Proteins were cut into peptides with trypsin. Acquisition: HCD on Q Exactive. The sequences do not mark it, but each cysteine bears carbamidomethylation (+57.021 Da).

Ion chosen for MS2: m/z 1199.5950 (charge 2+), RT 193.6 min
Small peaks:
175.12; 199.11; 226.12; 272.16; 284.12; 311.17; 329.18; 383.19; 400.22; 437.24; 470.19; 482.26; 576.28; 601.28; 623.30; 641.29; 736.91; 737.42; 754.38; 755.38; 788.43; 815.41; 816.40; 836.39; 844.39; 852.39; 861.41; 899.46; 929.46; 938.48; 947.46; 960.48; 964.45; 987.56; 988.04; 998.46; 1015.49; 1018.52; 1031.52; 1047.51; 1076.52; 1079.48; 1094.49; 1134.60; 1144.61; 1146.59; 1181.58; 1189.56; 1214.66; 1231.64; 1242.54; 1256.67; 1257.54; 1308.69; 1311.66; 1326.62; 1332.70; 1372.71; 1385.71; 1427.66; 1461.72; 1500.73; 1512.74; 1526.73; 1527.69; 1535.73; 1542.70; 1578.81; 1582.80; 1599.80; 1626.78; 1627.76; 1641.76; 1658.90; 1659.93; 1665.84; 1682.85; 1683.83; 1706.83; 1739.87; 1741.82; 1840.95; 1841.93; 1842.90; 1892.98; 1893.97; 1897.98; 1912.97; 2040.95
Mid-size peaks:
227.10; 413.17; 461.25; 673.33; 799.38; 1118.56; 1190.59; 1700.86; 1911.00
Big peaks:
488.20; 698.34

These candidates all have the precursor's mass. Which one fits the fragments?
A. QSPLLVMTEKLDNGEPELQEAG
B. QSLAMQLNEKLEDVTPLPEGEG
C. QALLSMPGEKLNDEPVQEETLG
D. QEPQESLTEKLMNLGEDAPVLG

QSLAMQLNEKLEDVTPLPEGEG, option B.

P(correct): 0.99
Peak labels: 488.20 -> y5, 601.28 -> y6, 698.34 -> y7, 799.38 -> y8, 1512.74 -> y14, 1626.78 -> y15, 1739.87 -> y16, 329.18 -> b3, 400.22 -> b4, 1015.49 -> b9, 1256.67 -> b11, 1385.71 -> b12, 1500.73 -> b13, 1599.80 -> b14, 1700.86 -> b15, 899.46 -> b16++, 1911.00 -> b17, 470.19 -> y5-H2O, 311.17 -> b3-H2O, 383.19 -> b4-NH3, 754.38 -> b7-H2O, 755.38 -> b7-NH3, 998.46 -> b9-NH3, 1582.80 -> b14-NH3, 1682.85 -> b15-H2O, 1683.83 -> b15-NH3, 1892.98 -> b17-H2O, 1893.97 -> b17-NH3, 1190.59 -> p-H2O++, 199.11 -> internal-TP, 227.10 -> internal-PE, 284.12 -> internal-PEG, 413.17 -> internal-PEGE, 437.24 -> internal-PLPE, 623.30 -> internal-PLPEGE